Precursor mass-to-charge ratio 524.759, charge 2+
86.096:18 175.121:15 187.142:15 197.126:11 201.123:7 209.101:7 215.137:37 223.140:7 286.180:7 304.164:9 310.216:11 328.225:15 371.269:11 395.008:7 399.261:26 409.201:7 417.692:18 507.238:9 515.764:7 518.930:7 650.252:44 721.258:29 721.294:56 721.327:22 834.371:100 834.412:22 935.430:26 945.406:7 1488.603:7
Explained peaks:
- y1, 175.121
- y2, 304.164
- y5, 650.252
- y6, 721.294
- y7, 834.371
- y7++, 417.692
- y8, 935.430
- b2, 215.137
- b3, 328.225
- b4, 399.261
- b2-H2O, 197.126
- b3-H2O, 310.216
- a2, 187.142
- a4, 371.269
- immonium L/I, 86.096
Interpretation: LTLAGC(cam)EER
Posterior probability: 99%
Modifications: carbamidomethylation on C6
Formula: C42H73N13O16S
Calculated monoisotopic mass: 1047.5019 Da
Intensity explained: 72%
Backbone bonds with an ion: 6 of 8
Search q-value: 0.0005
Source protein: Phytase AppA (appA, P07102)
Position in protein: 399-407
Protein's organism: Escherichia coli
Neutral mass: 1047.503 Da

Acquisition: Sample source (organism): Escherichia coli. Experimental condition: extract: phosphopeptide enrichment. The peptides come from proteins digested with trypsin. Acquisition instrument: TripleTOF 5600.